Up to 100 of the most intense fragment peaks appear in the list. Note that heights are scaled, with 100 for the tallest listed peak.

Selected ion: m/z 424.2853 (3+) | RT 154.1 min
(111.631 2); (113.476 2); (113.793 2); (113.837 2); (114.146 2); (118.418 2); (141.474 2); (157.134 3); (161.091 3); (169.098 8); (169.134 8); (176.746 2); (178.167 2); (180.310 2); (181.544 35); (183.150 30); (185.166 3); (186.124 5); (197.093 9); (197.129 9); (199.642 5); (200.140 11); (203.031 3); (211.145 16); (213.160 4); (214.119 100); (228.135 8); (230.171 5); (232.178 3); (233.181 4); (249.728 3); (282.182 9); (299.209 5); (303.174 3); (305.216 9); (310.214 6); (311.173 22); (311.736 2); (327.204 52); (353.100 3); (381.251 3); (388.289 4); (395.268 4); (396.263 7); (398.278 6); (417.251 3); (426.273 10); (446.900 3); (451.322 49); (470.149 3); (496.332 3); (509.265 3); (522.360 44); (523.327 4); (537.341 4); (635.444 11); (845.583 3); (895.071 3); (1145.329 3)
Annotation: 451.322 = y1 +K[TMTpro]; 522.360 = y2 +A; 635.444 = y3 +I; 845.583 = y5 +PL; 214.119 = b2 +VN; 327.204 = b3 +I; 426.273 = b4 +V; 523.327 = b5 +P; 197.093 = b2-17; 186.124 = a2; 299.209 = a3; 398.278 = a4; 169.134 = internal VP-28; 183.150 = internal PL-28; 185.166 = internal IV-28; 197.129 = internal VP; 200.140 = internal NI-28; 211.145 = internal PL; 213.160 = internal IV; 228.135 = internal NI; 310.214 = internal IVP; 395.268 = internal PLIA; 305.216 = whole tag
Best match: VNIVPLIAK[TMTpro] 0.80 or VNIVPILAK[TMTpro] 0.20
Neutral mass: 1269.834 Da

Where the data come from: Species of origin: Mus musculus. The sample: strain: Ts65Dn x B6C3F1 offspring; material: cerebral cortex synaptic fraction; extract: Triton-insoluble synaptic fraction. Peptides were generated by digestion with trypsin. Spectra were acquired on Orbitrap Fusion.